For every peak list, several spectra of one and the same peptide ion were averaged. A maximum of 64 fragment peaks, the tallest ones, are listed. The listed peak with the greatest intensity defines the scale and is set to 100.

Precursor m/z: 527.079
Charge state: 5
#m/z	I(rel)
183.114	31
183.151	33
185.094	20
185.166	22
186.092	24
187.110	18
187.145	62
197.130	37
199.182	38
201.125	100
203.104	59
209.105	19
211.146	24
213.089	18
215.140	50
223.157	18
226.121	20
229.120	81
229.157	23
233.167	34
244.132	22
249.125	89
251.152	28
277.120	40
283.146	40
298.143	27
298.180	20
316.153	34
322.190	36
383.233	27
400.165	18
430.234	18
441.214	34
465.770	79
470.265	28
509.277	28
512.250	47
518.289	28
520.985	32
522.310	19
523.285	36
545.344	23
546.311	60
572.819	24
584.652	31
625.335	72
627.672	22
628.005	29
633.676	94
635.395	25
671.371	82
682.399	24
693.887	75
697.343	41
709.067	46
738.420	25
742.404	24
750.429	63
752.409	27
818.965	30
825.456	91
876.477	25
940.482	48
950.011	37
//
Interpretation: FETEIIFDHINKVDLQNRPFR (confident, 99%)
Elemental formula: C120H183N33O34 | Theoretical neutral mass: 2630.3605 Da | Cleavages seen: 12 of 20 | Residues whose order the peaks leave open: F1-E2, T3-E4, N11-K12, L15-P19, F20-R21
Marked peaks: 633.68 [y15^3], 249.13 [a2], 671.37 [y16^3], 465.77 [y7^2], 693.89 [y11^2], 750.43 [y12^2], 546.31 [y13^3], 709.07 [y17^3], 277.12 [b2], 950.01 [y15^2], 523.29 [y8^2], 322.19 [y2], 584.65 [y14^3], 818.97 [y13^2], 876.48 [y14^2], 572.82 [y9^2], 400.17 [int(FDH)]

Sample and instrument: Sample origin: Escherichia coli. Peptides were fragmented with HCD.